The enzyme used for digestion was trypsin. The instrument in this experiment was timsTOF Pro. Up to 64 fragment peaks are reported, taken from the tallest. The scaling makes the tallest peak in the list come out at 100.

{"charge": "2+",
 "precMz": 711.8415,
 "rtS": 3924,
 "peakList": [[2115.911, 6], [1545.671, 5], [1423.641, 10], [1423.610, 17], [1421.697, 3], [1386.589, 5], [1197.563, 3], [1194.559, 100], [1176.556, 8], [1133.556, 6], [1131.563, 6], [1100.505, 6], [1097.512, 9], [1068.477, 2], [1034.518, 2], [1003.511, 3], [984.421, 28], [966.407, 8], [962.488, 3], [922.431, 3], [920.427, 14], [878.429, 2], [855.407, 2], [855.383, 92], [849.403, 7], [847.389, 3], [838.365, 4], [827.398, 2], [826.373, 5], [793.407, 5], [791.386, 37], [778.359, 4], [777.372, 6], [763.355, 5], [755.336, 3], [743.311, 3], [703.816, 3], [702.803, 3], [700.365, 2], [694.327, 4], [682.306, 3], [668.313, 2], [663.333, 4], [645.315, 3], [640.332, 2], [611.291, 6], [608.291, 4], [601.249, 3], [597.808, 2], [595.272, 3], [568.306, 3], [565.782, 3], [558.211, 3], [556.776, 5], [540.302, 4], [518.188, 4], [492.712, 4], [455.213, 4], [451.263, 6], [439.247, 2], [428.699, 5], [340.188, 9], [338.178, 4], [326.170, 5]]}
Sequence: DLPLEPM[Oxidation]C[Carbamidomethyl]IYR
Confidence: 80%
Close rivals: DIPLEPM[Oxidation]C[Carbamidomethyl]IYR, probability 20%
Matched peaks, taking the likeliest candidate:
y2 +YR: 338.178
y3 +I: 451.263
y4 +C[Carbamidomethyl]: 611.291
y6 +PM[Oxidation]: 855.383
y7 +E: 984.421
y7^2: 492.712
y8 +L: 1097.512
y9 +P: 1194.559
b3 +DLP: 326.170
b4 +L: 439.247
b5 +E: 568.306
y5-CH4SO: 694.327
y6-CH4SO: 791.386
y6-NH3: 838.365
y7-CH4SO: 920.427
y7-H2O: 966.407
y9-H2O: 1176.556
y10-H2O^2: 645.315
a5: 540.302